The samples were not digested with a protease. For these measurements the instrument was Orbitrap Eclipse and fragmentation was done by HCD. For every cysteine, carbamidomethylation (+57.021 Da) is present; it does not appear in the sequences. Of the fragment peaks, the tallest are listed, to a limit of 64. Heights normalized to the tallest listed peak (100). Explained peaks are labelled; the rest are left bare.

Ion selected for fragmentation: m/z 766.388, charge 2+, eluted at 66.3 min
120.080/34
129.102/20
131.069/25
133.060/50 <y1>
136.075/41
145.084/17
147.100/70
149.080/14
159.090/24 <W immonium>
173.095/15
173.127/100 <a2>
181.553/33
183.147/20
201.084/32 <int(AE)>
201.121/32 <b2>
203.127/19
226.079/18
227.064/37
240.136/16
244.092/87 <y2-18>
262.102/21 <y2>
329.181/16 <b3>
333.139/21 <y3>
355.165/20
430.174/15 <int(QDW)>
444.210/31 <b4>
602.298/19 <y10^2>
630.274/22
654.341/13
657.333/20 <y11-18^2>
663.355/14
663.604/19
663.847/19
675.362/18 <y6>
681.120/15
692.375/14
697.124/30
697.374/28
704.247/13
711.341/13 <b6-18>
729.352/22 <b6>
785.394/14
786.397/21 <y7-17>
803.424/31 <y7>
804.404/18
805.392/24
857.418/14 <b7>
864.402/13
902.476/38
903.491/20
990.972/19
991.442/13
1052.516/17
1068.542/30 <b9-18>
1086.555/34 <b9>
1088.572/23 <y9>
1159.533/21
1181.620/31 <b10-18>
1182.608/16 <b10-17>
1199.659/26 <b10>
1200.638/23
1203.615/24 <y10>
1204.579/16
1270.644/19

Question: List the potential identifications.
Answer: SIQDWVQKTIAEN (0.99)

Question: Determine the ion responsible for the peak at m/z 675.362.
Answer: mz=675.362; ion=y6; description=the last 6 residues (KTIAEN), charge 1+

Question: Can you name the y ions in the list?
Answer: y1, y2, y3, y6, y7, y9 and y10.

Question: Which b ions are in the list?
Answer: b2, b3, b4, b6, b7, b9 and b10.